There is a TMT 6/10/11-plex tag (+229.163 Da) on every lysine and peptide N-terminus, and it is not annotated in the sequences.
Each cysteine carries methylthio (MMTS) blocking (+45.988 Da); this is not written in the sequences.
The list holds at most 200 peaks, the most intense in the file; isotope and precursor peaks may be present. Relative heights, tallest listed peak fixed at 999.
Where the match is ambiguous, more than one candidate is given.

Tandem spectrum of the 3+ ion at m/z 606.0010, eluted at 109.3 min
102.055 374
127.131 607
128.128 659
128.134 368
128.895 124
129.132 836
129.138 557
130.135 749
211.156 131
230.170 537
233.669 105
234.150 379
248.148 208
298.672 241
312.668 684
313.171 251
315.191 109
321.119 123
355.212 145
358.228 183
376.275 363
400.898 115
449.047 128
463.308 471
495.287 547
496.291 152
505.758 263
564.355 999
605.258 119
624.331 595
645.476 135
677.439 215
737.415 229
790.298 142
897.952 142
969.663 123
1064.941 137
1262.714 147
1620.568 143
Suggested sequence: QHEITDGEITSK
ID confidence: 0.99
Modified residues: only the fixed ones | Mass error: +1.8 ppm | Share of listed intensity explained: 79% | Bond coverage: 9 of 11 | Source protein: Sarcalumenin (SRL, P13666) | Organism: Oryctolagus cuniculus | Order not shown by the fragments: T5-G7
Fragment assignments:
102.055	Imm-E
127.131	reporter
128.128	reporter
128.134	reporter
129.132	reporter
129.138	reporter
130.135	reporter
230.170	intact tag
248.148	b2++
312.668	b3++
313.171	b3++ 13C
358.228	b1+
376.275	y1+
463.308	y2+
495.287	b2+
496.291	b2+ 13C
505.758	b7++
564.355	y3+
624.331	b3+
677.439	y4+
737.415	b4+

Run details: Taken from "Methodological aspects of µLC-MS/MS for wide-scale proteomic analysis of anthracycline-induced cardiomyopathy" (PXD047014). Species: Oryctolagus cuniculus. Recorded for this sample: strain: New Zealand White; material: left ventricular myocardium; tmt channels: daunorubicin-treated and saline control, 3 animals each. The enzyme used for digestion was trypsin. Spectra were recorded on Q Exactive using HCD fragmentation.